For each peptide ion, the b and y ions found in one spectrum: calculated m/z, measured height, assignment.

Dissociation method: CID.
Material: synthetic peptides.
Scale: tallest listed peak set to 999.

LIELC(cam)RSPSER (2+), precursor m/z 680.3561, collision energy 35
227.175 150 b2
304.162 40 y2
356.218 210 b3
366.193 40 y6++
391.194 40 y3
393.221 10 b6++
436.737 20 b7++
446.209 60 y7++
469.302 50 b4
485.263 50 b8++
488.246 569 y4
502.751 999 y8++
528.779 30 b9++
567.272 180 y9++
575.278 749 y5
593.300 30 b10++
623.814 140 y10++
629.333 80 b5
731.379 40 y6
785.434 380 b6
872.466 250 b7
891.410 40 y7
969.519 40 b8
1004.494 20 y8
1056.551 140 b9
1133.537 20 y9
1185.593 889 b10

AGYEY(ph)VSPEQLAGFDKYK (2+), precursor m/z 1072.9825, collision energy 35
421.172 20 b4
438.271 70 y3
535.287 20 y9++
553.298 70 y4
648.335 20 y11++
664.201 120 b5
691.851 40 y12++
700.366 20 y5
741.385 20 y13++
757.388 280 y6
763.270 120 b6
828.425 290 y7
850.302 160 b7
862.900 120 y14++
918.398 90 b16++
927.422 50 y15++
941.509 210 y8
947.355 20 b8
999.930 70 b17++
1008.953 150 y16++
1037.464 100 y17++
1198.610 30 y10
1204.456 40 b10
1295.663 999 y11
1317.540 110 b11
1382.695 839 y12
1388.577 160 b12
1445.599 20 b13
1481.763 240 y13
1592.667 60 b14
1707.694 110 b15
1724.793 30 y14
1835.789 30 b16

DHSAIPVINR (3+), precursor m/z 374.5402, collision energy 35
175.119 60 y1
201.627 20 y3++
251.161 10 y4++
262.627 20 b5++
289.162 40 y2
299.687 999 y5++
311.153 180 b6++
340.125 30 b3
356.229 110 y6++
360.687 110 b7++
402.246 260 y3
411.162 50 b4
417.229 40 b8++
501.314 70 y4
524.246 370 b5
598.367 70 y5
621.299 30 b6
720.367 20 b7

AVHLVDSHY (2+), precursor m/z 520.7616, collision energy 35
182.081 50 y1
260.666 10 b5++
308.172 210 b3
318.179 30 b6++
319.140 50 y2
406.172 260 y3
421.256 230 b4
430.225 290 b8++
435.709 999 y7++
485.243 40 y8++
620.267 210 y5
635.351 210 b6
722.383 30 b7
733.352 230 y6
859.442 50 b8
870.410 50 y7

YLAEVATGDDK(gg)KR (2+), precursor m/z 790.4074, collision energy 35
277.155 90 b2
303.214 30 y2
348.192 80 b3
416.717 90 y6++
467.241 40 y7++
477.234 140 b4
502.760 120 y8++
545.352 370 y3
552.294 200 y9++
576.303 90 b5
616.815 220 y10++
647.340 90 b6
652.334 589 y11++
660.379 330 y4
703.352 20 b12++
708.876 70 y12++
748.388 30 b7
775.406 120 y5
805.409 30 b8
832.427 559 y6
920.436 50 b9
933.475 649 y7
1004.512 999 y8
1035.463 60 b10
1103.580 350 y9
1232.623 90 y10
1303.660 90 y11
1405.696 30 b12

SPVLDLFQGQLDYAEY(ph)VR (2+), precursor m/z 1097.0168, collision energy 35
397.245 40 b4
512.271 130 b5
517.217 150 y3
625.356 150 b6
646.260 110 y4
647.279 20 y10++
717.297 350 y5
772.424 190 b7
784.843 30 y12++
841.385 20 y13++
880.360 450 y6
898.898 40 y14++
900.483 280 b8
955.440 130 y15++
957.504 100 b9
995.387 569 y7
1004.974 60 y16++
1053.501 80 y17++
1085.563 110 b10
1108.471 310 y8
1198.647 230 b11
1236.530 40 y9
1293.551 999 y10
1313.674 200 b12
1421.610 50 y11
1476.737 160 b13
1547.774 70 b14
1568.678 440 y12
1676.817 130 b15
1681.762 160 y13
1796.789 150 y14
1909.873 30 y15
1919.846 50 b16

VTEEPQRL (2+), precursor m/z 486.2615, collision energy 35
201.123 330 b2
257.161 110 y4++
288.203 140 y2
321.682 20 y5++
330.166 50 b3
386.203 300 y6++
416.262 40 y3
420.714 400 b7++
436.727 200 y7++
459.209 559 b4
513.314 999 y4
556.261 20 b5
642.357 370 y5
684.320 40 b6
771.400 889 y6
840.421 20 b7
872.447 80 y7

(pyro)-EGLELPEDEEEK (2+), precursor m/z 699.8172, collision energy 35
282.145 50 b3
411.187 260 b4
494.727 10 y8++
524.271 310 b5
534.241 10 y4
559.248 20 y9++
621.324 20 b6
644.301 10 y11++
649.268 30 y5
778.310 10 y6
875.363 999 y7
988.447 110 y8

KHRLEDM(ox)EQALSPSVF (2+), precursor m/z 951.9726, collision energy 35
449.239 280 y4
535.346 20 b4
536.271 200 y5
627.798 20 b10++
649.356 20 y6
664.389 80 b5
720.393 20 y7
727.856 300 b12++
779.416 290 b6
819.396 10 y14++
819.899 130 b14++
848.451 30 y8
869.433 999 b15++
887.925 210 y15++
926.451 30 b7
1055.494 90 b8
1124.529 60 y10
1183.552 100 b9
1239.556 40 y11
1254.590 110 b10
1367.674 420 b11
1368.599 130 y12
1454.706 260 b12
1637.784 30 y14

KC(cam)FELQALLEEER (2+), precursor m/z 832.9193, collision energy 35
289.133 70 b2
304.162 200 y2
433.204 230 y3
436.201 40 b3
439.215 20 b7++
550.801 80 y9++
562.247 410 y4
565.244 80 b4
615.322 10 y10++
675.331 629 y5
678.328 220 b5
688.856 20 y11++
745.863 10 b12++
768.872 220 y12++
788.415 769 y6
806.387 160 b6
859.452 999 y7
877.424 140 b7
987.511 859 y8
990.508 250 b8
1100.595 719 y9
1103.592 230 b9
1229.637 400 y10
1232.634 140 b10
1361.677 160 b11
1376.706 619 y11
1490.720 70 b12
1536.736 440 y12

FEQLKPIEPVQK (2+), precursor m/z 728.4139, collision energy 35
275.171 20 y2
277.118 50 b2
405.177 250 b3
471.293 270 y4
518.261 200 b4
590.358 70 y10++
591.332 10 b10++
600.335 30 y5
646.356 50 b5
655.361 30 b11++
713.419 10 y6
810.472 999 y7
856.493 30 b7
938.567 200 y8
985.535 220 b8
1051.651 80 y9
1179.710 10 y10
1181.656 80 b10
1309.715 40 b11

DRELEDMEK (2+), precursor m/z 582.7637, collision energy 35
272.135 20 b2
276.155 50 y2
401.178 20 b3
407.196 500 y3
514.262 40 b4
522.223 190 y4
525.250 999 y8++
643.305 260 b5
651.265 40 y5
758.332 859 b6
764.349 40 y6
889.372 260 b7
893.392 60 y7
1018.415 519 b8

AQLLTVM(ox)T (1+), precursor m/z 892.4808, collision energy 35
267.101 23 y2
366.169 46 y3
426.271 70 b4
467.217 244 y4
527.319 163 b5
580.301 151 y5
626.387 825 b6
693.385 267 y6
773.423 999 b7
821.444 81 y7

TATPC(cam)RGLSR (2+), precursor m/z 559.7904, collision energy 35
173.092 266 b2
175.119 533 y1
262.151 100 y2
274.140 333 b3
294.682 100 y5++
344.166 67 b6++
372.677 133 b7++
374.698 67 y6++
375.235 133 y3
423.224 833 y7++
429.219 100 b8++
432.257 799 y4
472.735 200 b9++
473.748 733 y8++
509.267 333 y9++
531.223 200 b5
588.358 166 y5
687.324 333 b6
744.346 100 b7
748.388 133 y6
845.441 333 y7
857.430 300 b8
944.462 999 b9
946.489 100 y8